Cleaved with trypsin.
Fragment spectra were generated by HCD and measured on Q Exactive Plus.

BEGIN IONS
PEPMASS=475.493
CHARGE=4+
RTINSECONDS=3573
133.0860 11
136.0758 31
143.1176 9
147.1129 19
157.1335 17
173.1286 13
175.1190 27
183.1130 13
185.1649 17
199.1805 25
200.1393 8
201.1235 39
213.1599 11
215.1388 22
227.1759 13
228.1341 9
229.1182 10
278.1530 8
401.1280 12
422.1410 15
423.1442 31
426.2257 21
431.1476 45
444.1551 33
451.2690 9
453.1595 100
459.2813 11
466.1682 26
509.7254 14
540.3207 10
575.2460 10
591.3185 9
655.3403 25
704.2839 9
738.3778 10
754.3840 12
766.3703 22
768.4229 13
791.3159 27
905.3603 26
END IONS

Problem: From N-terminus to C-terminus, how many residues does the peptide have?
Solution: 16 residues.

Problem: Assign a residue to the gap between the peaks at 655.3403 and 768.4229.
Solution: Here the gap is 113.0826, a match for leucine or isoleucine (L/I) with its residue mass of 113.0841.

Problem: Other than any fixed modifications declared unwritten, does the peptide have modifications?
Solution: Yes, it has carbamidomethylation on C13.

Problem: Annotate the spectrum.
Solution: y1 +K 147.1129 | y2 +M 278.1530 | y4 +C[Carbamidomethyl]H 575.2460 | y5 +E 704.2839 | y6 +S 791.3159 | y7 +N 905.3603 | y8++ +L 509.7254 | b2 +DL 229.1182 | b6 655.3403 | b7 +L 768.4229 | a2 201.1235

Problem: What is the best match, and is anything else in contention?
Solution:
  DLKPSNLLLNSEC[Carbamidomethyl]HMK | very high, 99%

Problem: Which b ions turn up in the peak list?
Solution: b2, b6 and b7.